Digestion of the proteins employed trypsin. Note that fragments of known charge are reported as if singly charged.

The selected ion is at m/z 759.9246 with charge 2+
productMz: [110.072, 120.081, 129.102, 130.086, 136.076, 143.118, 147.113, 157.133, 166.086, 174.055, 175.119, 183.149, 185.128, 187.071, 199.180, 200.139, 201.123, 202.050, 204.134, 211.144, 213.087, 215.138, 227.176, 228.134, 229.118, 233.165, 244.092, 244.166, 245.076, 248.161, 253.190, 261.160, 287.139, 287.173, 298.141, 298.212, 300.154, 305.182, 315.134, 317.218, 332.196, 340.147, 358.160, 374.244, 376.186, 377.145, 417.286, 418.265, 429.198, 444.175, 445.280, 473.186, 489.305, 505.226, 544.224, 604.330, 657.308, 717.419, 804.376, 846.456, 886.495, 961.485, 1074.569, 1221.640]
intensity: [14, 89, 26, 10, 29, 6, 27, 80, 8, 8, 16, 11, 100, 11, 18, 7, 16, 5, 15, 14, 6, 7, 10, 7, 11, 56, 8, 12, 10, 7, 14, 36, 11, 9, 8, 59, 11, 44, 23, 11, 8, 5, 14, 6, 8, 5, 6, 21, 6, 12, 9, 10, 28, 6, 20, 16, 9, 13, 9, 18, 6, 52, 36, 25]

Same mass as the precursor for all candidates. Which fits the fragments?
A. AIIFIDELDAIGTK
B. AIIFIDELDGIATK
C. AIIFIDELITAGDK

The answer is A. The matched b and y ions number 14 for A, 12 for B and 10 for C.

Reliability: 99%
Peak assignments: {"imm(F)": 120.081, "y1-H2O": 129.102, "y1-NH3": 130.086, "y1": 147.113, "a2": 157.133, "b2": 185.128, "internal DA": 187.071, "internal II-CO": 199.180, "internal ID-CO": 201.123, "internal II": 227.176, "internal ID": 229.118, "internal IF-CO": 233.165, "internal DE": 245.076, "y2": 248.161, "internal IF": 261.160, "y3-H2O": 287.173, "b3": 298.212, "internal LDA": 300.154, "y3": 305.182, "internal IDE": 358.160, "internal IIF": 374.244, "internal FID": 376.186, "a4": 417.286, "y4": 418.265, "internal ELDA": 429.198, "b4": 445.280, "internal DELD": 473.186, "y5": 489.305, "internal FIDE": 505.226, "y6": 604.330, "y7": 717.419, "y8": 846.456, "y9": 961.485, "y10": 1074.569, "y11": 1221.640}